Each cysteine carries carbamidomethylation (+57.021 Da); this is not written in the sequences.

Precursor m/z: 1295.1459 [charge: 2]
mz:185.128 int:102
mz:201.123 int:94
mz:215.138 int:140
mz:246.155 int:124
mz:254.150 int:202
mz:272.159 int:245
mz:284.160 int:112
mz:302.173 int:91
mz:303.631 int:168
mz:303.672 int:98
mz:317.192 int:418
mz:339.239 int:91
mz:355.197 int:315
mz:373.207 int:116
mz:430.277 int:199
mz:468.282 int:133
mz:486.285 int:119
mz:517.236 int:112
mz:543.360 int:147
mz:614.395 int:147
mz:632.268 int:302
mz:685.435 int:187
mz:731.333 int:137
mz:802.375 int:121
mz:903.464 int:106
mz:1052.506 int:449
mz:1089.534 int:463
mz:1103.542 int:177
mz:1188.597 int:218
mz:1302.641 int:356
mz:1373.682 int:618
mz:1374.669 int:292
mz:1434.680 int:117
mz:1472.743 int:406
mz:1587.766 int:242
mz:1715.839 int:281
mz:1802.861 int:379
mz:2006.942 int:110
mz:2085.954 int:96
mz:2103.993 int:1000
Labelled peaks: 246.155 (y2), 317.192 (y3), 430.277 (y4), 543.360 (y5), 614.395 (y6), 685.435 (y7), 1089.534 (y10), 1188.597 (y11), 1302.641 (y12), 1373.682 (y13), 1472.743 (y14), 1587.766 (y15), 1715.839 (y17), 1802.861 (y18), 2006.942 (y20), 2103.993 (y21), 1052.506 (y21 2+), 185.128 (b2), 272.159 (b3), 486.285 (b5), 254.150 (b3-H2O), 468.282 (b5-H2O), 201.123 (SL internal), 215.138 (LT internal), 373.207 (ASLT internal), 517.236 (PGFSGA internal)
Proposed peptides:
1. LASLTPGFSGADVANVCN[Deamidated]EAALIAAR: high, 90%
Modified residues: deamidation on N18
Chemical formula: C111H181N31O38S
Theoretical neutral mass: 2588.2905 Da
Mass error: -5.1 ppm
Explained intensity: 76%
Organism: Homo sapiens
Neutral mass: 2588.277 Da
Stretches of unproven order: L1-A2, L4-T5, G7-F8, G10-A11, C17-E19, A25-R26

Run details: The study's record names Caenorhabditis elegans and Homo sapiens. Digest: trypsin. Mass spectrometer: Q Exactive HF. Fragmentation method: HCD.